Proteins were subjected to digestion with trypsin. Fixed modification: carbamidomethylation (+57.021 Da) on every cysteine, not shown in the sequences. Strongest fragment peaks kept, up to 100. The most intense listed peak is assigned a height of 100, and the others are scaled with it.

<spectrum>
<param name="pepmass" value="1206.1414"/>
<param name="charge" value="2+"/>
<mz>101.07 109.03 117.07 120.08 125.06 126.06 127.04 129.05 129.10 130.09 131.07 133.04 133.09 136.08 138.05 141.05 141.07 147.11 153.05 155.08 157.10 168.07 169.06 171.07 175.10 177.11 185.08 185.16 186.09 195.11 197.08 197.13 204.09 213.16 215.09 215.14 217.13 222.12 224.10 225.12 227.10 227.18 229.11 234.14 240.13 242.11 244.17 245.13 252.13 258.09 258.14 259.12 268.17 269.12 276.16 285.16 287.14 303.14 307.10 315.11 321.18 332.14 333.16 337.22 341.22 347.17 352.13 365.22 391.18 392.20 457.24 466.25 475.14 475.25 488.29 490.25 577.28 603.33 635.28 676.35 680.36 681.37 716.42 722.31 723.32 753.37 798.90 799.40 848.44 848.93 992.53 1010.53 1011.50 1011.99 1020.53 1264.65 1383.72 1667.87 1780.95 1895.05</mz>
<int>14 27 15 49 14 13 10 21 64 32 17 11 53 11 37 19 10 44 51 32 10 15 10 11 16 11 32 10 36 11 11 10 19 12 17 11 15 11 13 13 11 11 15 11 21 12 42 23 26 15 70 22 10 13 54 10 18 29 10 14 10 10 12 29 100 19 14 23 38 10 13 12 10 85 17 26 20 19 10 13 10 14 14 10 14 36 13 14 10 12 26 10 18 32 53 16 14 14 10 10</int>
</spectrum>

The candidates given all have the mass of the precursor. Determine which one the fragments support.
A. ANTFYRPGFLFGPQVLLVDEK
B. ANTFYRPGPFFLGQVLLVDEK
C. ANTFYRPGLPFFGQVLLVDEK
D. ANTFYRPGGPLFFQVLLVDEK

Candidate C, ANTFYRPGLPFFGQVLLVDEK.

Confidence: 99%
Annotated peaks: 147.11 is y1; 276.16 is y2; 391.18 is y3; 490.25 is y4; 603.33 is y5; 716.42 is y6; 186.09 is b2; 287.14 is b3; 753.37 is b6; 1020.53 is b9; 1264.65 is b11; 798.90 is b14^2; 848.44 is b15^2; 129.10 is y1-H2O; 130.09 is y1-NH3; 258.14 is y2-H2O; 169.06 is b2-NH3; 269.12 is b3-H2O; 992.53 is a9; 268.17 is int PGL; 285.16 is int GQV; 333.16 is int FGQ; 341.22 is int QVL; 365.22 is int PGLP; 577.28 is int PFFGQ; 676.35 is int PFFGQV; 101.07 is imm. Q; 120.08 is imm. F; 136.08 is imm. Y; 799.40 is b14^2 isotope; 848.93 is b15^2 isotope